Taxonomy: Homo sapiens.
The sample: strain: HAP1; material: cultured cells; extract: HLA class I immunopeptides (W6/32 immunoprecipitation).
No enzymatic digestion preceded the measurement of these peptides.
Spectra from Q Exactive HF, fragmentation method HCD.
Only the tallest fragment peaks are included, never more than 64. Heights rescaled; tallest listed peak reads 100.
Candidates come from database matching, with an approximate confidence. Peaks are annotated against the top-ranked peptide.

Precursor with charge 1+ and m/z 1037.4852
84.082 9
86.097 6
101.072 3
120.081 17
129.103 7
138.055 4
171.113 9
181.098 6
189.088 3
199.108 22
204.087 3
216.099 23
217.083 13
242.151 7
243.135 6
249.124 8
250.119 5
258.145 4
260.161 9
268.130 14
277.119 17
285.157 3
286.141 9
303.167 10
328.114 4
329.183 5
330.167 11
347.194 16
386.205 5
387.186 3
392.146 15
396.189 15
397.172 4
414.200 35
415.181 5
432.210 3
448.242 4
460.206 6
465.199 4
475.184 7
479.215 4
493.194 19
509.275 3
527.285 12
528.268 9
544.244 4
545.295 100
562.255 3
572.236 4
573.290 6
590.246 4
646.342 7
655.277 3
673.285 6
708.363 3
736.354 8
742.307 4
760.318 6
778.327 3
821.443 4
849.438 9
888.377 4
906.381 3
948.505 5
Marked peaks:
y5	545.295
PTSQ internal	414.200
SQ internal	216.099
TP internal	199.108
b4	493.194
Imm-F	120.081
b2	277.119
y3	347.194
b3	392.146
PTS-H2O internal	268.130
DT internal	217.083
y5-H2O	527.285
y2	260.161
y5-NH3	528.268
TP-CO internal	171.113
PTS internal	286.141
a2	249.124
b4-H2O	475.184
y6	646.342
y2-H2O	242.151
TP-H2O internal	181.098
b6-H2O	673.285
b7-H2O	760.318
Imm-L/I	86.097
DTPT internal	415.181
y3-H2O	329.183
b8-H2O	888.377
y4	448.242
b5	590.246
b5-H2O	572.236
a4	465.199
a5	562.255
Imm-Q	101.072
b7	778.327
b8	906.381
TPTS internal	387.186
TS internal	189.088
Peptide: FEDTPTSQL
Match confidence: almost certain
Modified residues: none | Elemental formula: C45H68N10O18 | Precursor mass error: +6.4 ppm | Bonds covered: 7 of 8 | Precursor neutral mass: 1036.478 Da